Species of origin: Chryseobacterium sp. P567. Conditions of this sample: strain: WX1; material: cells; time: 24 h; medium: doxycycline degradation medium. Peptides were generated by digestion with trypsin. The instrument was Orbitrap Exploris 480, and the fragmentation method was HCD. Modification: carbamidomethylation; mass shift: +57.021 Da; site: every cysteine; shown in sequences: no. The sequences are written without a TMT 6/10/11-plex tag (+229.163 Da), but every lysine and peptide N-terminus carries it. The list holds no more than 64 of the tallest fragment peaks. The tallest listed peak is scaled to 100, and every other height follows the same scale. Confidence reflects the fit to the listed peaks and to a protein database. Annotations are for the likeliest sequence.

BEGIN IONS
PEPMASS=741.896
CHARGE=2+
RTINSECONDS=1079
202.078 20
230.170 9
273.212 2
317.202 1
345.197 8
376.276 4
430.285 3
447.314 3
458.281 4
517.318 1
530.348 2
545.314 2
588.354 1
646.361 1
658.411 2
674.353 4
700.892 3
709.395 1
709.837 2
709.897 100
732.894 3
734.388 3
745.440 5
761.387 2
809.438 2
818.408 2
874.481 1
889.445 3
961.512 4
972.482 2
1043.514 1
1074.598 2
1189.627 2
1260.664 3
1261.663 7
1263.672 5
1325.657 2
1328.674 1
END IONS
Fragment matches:
376.276 y1 +K
447.314 y2 +A
809.438 y6
345.197 b1 +D
458.281 b2 +I
545.314 b3 +S
674.353 b4 +E
761.387 b5 +S
818.408 b6 +G
889.445 b7 +A
530.348 y3-CH4SO
658.411 y5-CH4SO
745.440 y6-CH4SO
874.481 y7-CH4SO
961.512 y8-CH4SO
1074.598 y9-CH4SO
972.482 b8-CH4SO
1043.514 b9-CH4SO
317.202 a1
430.285 a2
517.318 a3
646.361 a4
709.897 p-CH4SO^2
732.894 p-H2O^2
230.170 intact tag
Peptide matches:
- DISESGAM[Oxidation]AK	near certain
PTMs: oxidation on M8
Chemical formula: C56[13C]8H109N13[15N]2O22S
Monoisotopic mass: 1481.7801 Da
Share of listed intensity explained: 77%
Bonds covered: 9 of 9
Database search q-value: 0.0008
Order taken from the database: none